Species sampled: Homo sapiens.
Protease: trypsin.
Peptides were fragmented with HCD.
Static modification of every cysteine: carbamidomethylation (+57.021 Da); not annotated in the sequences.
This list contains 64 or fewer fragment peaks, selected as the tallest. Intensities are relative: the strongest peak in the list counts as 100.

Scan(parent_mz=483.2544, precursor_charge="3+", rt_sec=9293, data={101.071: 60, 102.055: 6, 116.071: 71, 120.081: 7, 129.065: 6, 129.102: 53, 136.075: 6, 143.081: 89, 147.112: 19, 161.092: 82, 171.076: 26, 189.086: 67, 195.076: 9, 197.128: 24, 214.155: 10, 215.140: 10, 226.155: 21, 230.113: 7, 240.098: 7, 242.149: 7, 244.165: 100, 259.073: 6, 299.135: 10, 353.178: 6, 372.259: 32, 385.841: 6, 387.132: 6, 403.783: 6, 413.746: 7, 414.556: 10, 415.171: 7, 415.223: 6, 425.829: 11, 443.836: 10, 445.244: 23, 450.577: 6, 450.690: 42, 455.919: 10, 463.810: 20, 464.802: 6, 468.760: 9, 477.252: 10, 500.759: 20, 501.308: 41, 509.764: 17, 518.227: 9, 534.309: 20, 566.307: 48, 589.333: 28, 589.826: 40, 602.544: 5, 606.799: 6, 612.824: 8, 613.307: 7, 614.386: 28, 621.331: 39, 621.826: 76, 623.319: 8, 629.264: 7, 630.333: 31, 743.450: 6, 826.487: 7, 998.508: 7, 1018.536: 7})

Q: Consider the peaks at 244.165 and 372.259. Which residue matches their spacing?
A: The residue mass of lysine (K) is 128.095, which matches the gap of 128.094.

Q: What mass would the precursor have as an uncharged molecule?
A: Taking the proton mass 1.00728 off the m/z and then multiplying by 3 gives 1446.741 Da.

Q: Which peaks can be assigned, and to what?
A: y2 244.165 | a2 161.092 | y10-17^2+ 621.826 | b2 189.086 | imm Q 101.071 | y1-18 129.102 | y9^2+ 566.307 | y10-18^2+ 621.331 | y3 372.259 | y10^2+ 630.333 | y5 614.386 | b2-18 171.076 | y7^2+ 445.244 | y2-18 226.155 | y9-64^2+ 534.309 | y8-18^2+ 500.759 | y1 147.112 | y8^2+ 509.764 | precursor-18^3+ 477.252 | b3-18 299.135 | int. QLEM[Oxidation] 518.227 | y4-18^2+ 242.149 | int. TQ 230.113 | imm E 102.055

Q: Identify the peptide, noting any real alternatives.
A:
- STQLEM[Oxidation]QLEKPK	0.99

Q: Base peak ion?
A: At m/z 244.165 the ion is y2, which denotes the last 2 residues (PK), charge 1+.

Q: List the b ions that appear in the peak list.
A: b2.

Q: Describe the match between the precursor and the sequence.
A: The deviation from the calculated m/z of 483.2536 is +1.8 ppm.

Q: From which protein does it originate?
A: CDK-activating kinase assembly factor MAT1 (MNAT1, P51948), residues 205 to 216.